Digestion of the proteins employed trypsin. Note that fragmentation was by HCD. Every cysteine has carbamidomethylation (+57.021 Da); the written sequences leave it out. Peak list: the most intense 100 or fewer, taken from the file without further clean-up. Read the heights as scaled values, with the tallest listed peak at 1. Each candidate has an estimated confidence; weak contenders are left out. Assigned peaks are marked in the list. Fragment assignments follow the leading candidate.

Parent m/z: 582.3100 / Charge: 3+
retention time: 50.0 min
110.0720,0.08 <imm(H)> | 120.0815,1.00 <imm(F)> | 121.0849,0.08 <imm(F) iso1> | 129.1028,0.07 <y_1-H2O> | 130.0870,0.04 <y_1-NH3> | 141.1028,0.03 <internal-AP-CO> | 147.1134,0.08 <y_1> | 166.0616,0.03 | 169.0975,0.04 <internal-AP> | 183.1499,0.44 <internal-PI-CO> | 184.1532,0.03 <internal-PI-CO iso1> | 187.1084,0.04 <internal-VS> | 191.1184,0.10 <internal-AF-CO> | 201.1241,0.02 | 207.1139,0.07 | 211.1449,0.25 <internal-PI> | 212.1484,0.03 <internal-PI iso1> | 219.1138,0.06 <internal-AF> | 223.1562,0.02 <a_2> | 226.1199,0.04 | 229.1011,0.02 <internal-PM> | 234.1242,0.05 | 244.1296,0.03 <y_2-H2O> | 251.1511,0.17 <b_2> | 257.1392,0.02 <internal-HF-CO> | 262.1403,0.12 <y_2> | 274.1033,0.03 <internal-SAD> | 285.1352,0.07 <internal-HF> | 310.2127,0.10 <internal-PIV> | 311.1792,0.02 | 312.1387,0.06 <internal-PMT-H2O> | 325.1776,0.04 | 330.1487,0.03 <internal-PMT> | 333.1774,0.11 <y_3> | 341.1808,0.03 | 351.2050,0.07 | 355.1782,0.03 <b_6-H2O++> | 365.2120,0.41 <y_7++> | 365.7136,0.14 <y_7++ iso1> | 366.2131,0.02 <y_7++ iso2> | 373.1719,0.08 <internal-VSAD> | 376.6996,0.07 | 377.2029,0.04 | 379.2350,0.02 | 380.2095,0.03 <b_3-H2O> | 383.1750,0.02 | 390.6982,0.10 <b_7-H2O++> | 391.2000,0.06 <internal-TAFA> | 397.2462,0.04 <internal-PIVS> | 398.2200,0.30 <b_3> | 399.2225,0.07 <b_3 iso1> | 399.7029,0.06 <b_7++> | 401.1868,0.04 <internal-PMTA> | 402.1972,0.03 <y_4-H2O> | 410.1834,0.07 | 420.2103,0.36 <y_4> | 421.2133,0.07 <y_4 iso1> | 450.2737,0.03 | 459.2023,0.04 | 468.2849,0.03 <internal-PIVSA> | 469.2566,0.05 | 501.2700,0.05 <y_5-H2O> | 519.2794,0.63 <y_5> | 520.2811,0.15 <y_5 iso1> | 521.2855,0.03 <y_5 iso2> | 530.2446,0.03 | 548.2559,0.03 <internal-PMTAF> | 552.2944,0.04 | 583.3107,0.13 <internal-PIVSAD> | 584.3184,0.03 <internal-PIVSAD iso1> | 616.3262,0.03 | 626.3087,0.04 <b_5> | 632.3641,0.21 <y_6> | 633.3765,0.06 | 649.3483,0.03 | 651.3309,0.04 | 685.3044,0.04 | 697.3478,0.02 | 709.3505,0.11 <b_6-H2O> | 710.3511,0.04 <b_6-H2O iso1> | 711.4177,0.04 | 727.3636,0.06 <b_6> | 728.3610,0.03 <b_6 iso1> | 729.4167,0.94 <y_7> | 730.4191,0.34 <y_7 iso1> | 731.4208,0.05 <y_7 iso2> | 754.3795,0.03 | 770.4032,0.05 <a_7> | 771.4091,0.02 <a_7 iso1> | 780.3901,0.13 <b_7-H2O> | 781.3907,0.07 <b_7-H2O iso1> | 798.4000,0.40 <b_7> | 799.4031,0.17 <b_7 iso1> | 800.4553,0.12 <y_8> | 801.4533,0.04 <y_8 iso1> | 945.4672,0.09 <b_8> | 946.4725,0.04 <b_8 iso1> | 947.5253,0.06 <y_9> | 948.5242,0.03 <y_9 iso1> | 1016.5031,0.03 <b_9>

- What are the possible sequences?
  1. IHFPMTAFAPIVSADK | 0.99

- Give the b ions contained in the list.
  b2, b3, b5, b6, b7, b8 and b9.

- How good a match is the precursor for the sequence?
  We calculate m/z 582.3079, so the error is +3.6 ppm.

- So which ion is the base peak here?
  m/z 120.0815 is identified as imm(F), representing the immonium ion of phenylalanine.

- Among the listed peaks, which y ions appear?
  y1, y2, y3, y4, y5, y6, y7, y8 and y9.